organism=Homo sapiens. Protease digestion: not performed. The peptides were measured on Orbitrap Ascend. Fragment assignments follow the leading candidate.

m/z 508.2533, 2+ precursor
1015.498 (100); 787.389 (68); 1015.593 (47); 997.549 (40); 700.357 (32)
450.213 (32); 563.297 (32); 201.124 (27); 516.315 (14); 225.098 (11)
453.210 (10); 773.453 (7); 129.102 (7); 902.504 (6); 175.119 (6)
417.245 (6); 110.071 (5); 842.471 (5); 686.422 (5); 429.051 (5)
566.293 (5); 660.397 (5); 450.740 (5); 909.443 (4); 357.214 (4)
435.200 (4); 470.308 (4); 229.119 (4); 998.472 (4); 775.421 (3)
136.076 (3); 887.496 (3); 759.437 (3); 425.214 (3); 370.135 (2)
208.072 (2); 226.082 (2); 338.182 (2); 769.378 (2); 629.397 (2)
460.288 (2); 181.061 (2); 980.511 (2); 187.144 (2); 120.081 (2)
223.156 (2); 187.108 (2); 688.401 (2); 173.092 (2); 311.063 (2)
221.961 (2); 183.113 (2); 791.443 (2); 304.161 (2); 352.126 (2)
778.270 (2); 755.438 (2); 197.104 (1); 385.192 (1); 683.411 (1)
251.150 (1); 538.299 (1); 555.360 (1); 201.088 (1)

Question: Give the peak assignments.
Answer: y1 +R at 175.119 | y4 +GSM at 450.213 | y5 +I at 563.297 | y6 +H at 700.357 | y7 +S at 787.389 | y8(2+) +I at 450.740 | b2 +DI at 229.119 | b4 +SH at 453.210 | b5 +I at 566.293 | y7-18 at 769.378 | y7-18(2+) at 385.192 | b4-18 at 435.200 | a2 at 201.124 | a4 at 425.214 | a5 at 538.299 | p at 1015.498 | internal SH-28 at 197.104 | internal HI-28 at 223.156 | internal SH at 225.098 | internal HI at 251.150 | internal ISH at 338.182 | imm H at 110.071

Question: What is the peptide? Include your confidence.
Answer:
- DISHIGSMR (confident)
Probable second peptide in the scan: QNSGIVLER, 2+, precursor 508.28. Ions: y2 at 304.161 | y3 at 417.245 | y4 at 516.315 | y5 at 629.397 | y6 at 686.422 | y7 at 773.453 | y8 at 887.496